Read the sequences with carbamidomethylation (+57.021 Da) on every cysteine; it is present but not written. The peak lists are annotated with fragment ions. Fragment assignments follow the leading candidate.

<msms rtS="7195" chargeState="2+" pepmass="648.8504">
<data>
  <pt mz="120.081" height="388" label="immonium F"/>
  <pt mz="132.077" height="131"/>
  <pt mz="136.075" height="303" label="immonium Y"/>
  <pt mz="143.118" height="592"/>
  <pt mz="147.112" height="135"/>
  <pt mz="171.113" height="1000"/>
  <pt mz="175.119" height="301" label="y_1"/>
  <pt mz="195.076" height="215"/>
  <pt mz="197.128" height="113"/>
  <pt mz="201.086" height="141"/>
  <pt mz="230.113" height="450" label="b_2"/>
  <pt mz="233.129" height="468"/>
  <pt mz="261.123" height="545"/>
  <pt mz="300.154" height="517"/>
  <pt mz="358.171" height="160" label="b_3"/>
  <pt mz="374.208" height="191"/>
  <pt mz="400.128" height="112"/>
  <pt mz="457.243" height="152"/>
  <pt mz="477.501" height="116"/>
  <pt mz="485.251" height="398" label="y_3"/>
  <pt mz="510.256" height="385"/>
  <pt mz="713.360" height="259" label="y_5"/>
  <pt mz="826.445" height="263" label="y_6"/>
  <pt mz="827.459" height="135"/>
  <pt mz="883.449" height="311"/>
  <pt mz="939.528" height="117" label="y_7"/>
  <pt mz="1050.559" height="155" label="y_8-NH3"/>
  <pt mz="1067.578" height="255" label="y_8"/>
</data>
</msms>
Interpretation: TQQLILDFYR
How sure: confident
Next best: -
Mods: none
Calculated mass: 1295.6874 Da
Precursor mass error: -0.9 ppm
Matched intensity: 37%
Backbone bonds with an ion: 6 of 9
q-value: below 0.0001
Protein: LysR-family transcriptional regulator (PMI1400, B4EWN0)
Position in protein: 107-116
Measured neutral mass: 1295.686 Da
Stretches of unproven order: T1-Q2, L6-D7, F8-Y9

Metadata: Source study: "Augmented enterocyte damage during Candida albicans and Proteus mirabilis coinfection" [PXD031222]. Species in the dataset: Candida albicans and Proteus mirabilis HI4320. Sample details: strain: HI4320; medium: KBM cell culture medium; treatment: none (unconditioned medium); time: 5 h. The digesting enzyme was trypsin. The mass spectrometer used for acquisition was Q Exactive HF.